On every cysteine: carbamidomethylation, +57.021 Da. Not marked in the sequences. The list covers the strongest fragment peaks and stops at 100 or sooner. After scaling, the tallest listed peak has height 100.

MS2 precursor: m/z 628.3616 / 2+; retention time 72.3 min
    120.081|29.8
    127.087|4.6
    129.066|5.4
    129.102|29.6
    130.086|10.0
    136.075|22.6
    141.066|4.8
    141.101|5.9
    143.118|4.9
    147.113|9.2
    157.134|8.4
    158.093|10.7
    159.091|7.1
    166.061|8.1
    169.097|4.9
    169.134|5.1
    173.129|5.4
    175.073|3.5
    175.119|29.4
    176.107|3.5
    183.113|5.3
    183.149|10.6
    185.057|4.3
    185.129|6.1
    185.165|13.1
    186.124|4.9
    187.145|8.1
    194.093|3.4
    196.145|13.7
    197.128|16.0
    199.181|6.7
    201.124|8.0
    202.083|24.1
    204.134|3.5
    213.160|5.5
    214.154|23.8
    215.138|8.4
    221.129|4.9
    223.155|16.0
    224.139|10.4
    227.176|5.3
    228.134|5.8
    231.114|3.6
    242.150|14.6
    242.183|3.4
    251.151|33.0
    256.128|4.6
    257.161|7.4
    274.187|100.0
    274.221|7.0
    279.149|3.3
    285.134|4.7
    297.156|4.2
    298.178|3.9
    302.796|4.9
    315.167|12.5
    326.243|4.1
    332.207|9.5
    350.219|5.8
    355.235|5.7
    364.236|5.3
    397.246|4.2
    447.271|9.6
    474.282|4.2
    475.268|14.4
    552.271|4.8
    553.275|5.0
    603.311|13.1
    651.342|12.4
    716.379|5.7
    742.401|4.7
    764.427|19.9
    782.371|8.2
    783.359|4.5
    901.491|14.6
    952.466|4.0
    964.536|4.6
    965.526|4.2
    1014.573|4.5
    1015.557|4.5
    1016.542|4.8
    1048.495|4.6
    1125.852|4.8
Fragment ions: 175.12 y1 +R | 274.19 y2 +V | 651.34 y5 +VYD | 764.43 y6 +L | 901.49 y7 +H | 1014.57 y8 +I | 242.15 b2 +QL | 355.24 b3 +I | 158.09 y1-NH3 | 257.16 y2-NH3 | 224.14 b2-H2O | 474.28 b4-H2O | 475.27 b4-NH3 | 214.15 a2 | 350.22 internal HLV | 364.24 internal LIH | 136.08 imm Y
Best candidate: QLIHLVYDVR
Assignment confidence: 0.99
PTMs: none; Elemental formula: C58H94N16O15; Calculated mass: 1254.7085 Da; Bonds covered: 6 of 9; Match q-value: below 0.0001; Observed mass: 1254.709 Da; Stretches of unproven order: Q1-L2, V6-D8

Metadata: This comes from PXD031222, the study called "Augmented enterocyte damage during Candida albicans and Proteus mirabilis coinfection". Organisms in this study: Candida albicans and Proteus mirabilis HI4320. Digestion: trypsin. Instrument: Q Exactive HF.